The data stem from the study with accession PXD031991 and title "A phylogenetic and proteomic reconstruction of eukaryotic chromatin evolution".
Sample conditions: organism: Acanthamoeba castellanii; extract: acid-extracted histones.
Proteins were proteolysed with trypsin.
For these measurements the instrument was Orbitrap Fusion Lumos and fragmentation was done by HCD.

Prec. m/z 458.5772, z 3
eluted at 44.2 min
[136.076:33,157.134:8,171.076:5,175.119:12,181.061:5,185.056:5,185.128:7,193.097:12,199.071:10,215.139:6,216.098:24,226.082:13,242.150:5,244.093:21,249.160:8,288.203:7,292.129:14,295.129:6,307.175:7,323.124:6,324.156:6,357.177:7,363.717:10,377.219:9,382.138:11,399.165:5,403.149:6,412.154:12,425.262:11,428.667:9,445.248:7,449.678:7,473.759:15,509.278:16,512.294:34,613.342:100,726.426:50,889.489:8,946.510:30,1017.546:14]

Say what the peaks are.
y1 +R (175.12), y2 +L (288.20), y3 +H (425.26), y4 +S (512.29), y5 +T (613.34), y5²⁺ (307.18), y6 +I (726.43), y6²⁺ (363.72), y7 +Y (889.49), y7²⁺ (445.25), y8 +G (946.51), y8²⁺ (473.76), y9 +A (1017.55), y9²⁺ (509.28), b2 +NE (244.09), b3 +L (357.18), b2-H2O (226.08), a2 (216.10), internal LA-CO (157.13), internal LA (185.13), internal IT (215.14), internal LAG (242.15), internal AGY (292.13), imm Y (136.08)

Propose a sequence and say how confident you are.
NELAGYITSHLR
Match probability: 99%
Other possibilities: nothing close